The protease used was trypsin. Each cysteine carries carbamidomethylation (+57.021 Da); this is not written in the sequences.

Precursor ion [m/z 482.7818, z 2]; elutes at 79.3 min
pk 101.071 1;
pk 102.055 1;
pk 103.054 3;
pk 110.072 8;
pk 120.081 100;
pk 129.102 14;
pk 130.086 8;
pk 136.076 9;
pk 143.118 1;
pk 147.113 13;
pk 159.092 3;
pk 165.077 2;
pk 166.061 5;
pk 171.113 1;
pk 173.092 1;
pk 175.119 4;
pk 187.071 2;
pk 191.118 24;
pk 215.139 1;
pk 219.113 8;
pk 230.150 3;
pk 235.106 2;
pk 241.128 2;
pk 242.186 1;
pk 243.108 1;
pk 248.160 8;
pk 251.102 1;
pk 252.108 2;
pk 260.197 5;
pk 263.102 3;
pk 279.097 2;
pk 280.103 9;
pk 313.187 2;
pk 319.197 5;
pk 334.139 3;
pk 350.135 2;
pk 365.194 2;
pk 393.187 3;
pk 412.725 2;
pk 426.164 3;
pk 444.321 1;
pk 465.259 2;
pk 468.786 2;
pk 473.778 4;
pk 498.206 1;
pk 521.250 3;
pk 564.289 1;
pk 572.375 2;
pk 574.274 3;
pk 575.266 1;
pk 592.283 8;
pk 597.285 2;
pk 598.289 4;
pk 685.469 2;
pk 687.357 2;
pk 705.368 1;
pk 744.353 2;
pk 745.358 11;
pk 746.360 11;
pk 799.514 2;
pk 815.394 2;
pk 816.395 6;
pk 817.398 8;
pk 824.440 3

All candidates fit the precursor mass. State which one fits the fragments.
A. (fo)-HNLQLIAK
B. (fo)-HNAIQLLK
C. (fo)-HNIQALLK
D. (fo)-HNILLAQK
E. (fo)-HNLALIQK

Selected: C, (fo)-HNIQALLK. b and y ion matches: 9 for A, 8 for B, 12 for C, 8 for D and 7 for E.

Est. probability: 90%
Peak labels:
* 129.102 = y(1)-H2O
* 147.113 = y(1)
* 280.103 = b(2)
* 110.072 = imm. H
* 592.283 = b(5)
* 130.086 = y(1)-NH3
* 166.061 = b(1)
* 260.197 = y(2)
* 473.778 = precursor-H2O++
* 574.274 = b(5)-H2O
* 393.187 = b(3)
* 521.250 = b(4)
* 799.514 = y(7)
* 685.469 = y(6)
* 687.357 = b(6)-H2O
* 252.108 = a(2)
* 572.375 = y(5)
* 365.194 = a(3)
* 313.187 = int(IQA)
* 705.368 = b(6)
* 444.321 = y(4)
* 242.186 = y(2)-H2O
* 564.289 = a(5)
* 101.071 = imm. Q